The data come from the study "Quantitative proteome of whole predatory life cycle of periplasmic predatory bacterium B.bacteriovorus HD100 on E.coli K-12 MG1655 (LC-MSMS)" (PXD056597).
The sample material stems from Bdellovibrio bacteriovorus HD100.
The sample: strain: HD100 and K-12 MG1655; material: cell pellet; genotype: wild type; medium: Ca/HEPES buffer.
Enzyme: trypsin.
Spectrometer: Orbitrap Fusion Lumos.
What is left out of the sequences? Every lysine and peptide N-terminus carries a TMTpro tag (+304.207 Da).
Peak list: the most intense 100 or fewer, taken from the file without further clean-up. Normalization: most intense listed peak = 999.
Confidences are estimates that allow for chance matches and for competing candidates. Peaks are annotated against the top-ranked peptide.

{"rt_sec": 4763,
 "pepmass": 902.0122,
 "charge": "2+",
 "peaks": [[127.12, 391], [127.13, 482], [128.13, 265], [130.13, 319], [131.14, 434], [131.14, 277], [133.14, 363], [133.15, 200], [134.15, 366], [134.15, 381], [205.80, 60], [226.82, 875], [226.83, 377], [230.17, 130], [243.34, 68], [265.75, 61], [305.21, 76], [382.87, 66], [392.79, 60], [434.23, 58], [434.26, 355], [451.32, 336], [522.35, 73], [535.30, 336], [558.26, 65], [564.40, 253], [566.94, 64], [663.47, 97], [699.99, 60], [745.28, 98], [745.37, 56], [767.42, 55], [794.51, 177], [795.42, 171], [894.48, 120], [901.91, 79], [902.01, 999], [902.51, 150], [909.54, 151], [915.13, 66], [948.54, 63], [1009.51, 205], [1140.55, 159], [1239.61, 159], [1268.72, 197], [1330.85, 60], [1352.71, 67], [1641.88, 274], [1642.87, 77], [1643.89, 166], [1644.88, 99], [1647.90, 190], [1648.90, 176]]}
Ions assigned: {"451.32": "y1", "564.40": "y2", "663.47": "y3", "794.51": "y4", "909.54": "y5", "1268.72": "y8", "434.26": "b1", "535.30": "b2", "795.42": "b4", "894.48": "b5", "1009.51": "b6", "1140.55": "b7", "1239.61": "b8", "1352.71": "b9", "767.42": "a4", "902.01": "p^2+", "305.21": "cleaved tag", "127.12": "reporter", "127.13": "reporter", "128.13": "reporter", "130.13": "reporter", "131.14": "reporter", "131.14": "reporter", "133.14": "reporter", "133.15": "reporter", "134.15": "reporter", "134.15": "reporter", "902.51": "p^2+ isotope"}
Top candidate: ETPYVDMVLK 99%
Elemental formula: C70[13C]14H137N13[15N]4O23S
Monoisotopic mass: 1802.0145 Da
Error: -2.6 ppm
Backbone bonds with an ion: 8 of 9
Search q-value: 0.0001
Protein: Coproporphyrinogen-III oxidase (hemN, Q6MHT5)
Residues whose order the peaks leave open: P3-Y4